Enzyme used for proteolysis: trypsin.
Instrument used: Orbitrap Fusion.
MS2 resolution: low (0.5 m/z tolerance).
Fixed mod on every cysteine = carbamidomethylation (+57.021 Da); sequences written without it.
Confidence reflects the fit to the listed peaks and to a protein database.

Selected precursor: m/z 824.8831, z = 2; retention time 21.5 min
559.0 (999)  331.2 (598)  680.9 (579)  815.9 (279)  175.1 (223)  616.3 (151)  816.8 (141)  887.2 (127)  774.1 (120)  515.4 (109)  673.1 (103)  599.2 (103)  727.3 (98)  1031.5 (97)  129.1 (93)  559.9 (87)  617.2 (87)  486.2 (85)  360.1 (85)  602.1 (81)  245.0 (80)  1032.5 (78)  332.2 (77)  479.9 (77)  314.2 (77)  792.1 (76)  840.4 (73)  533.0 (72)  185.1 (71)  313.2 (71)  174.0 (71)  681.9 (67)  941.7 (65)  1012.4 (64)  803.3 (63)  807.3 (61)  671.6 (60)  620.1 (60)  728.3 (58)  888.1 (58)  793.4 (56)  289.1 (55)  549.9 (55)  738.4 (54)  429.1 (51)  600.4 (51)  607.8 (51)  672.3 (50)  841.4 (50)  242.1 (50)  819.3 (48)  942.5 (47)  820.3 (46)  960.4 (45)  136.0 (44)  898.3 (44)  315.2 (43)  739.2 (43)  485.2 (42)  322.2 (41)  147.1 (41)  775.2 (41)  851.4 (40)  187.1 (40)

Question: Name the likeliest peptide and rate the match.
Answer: [+42.0106]-MDEDSATIQLGDRR [0.99]

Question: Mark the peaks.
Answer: y1 (175.1) | y2 (331.2) | y5 (616.3) | y8^2 (479.9) | y9^2 (515.4) | y10^2 (559.0) | y12^2 (680.9) | b1 (174.0) | b2 (289.1) | b4 (533.0) | b5 (620.1) | b7 (792.1) | y2-H2O (313.2) | y2-NH3 (314.2) | y4-H2O (485.2) | y4-NH3 (486.2) | y5-NH3 (599.2) | y6-NH3 (727.3) | y7-NH3 (840.4) | b5-H2O (602.1) | b6-H2O (673.1) | b7-H2O (774.1) | b8-H2O (887.2) | parent-H2O^2 (815.9) | y5-NH3 13C (600.4) | y6-NH3 13C (728.3) | b7-H2O 13C (775.2) | y7-NH3 13C (841.4) | b8-H2O 13C (888.1)

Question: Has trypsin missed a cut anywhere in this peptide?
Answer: 1; cleavage was missed after R13.

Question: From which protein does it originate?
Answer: Zinc finger matrin-type protein CG9776 (CG9776, Q9V468, Drosophila melanogaster), residues 1 to 14.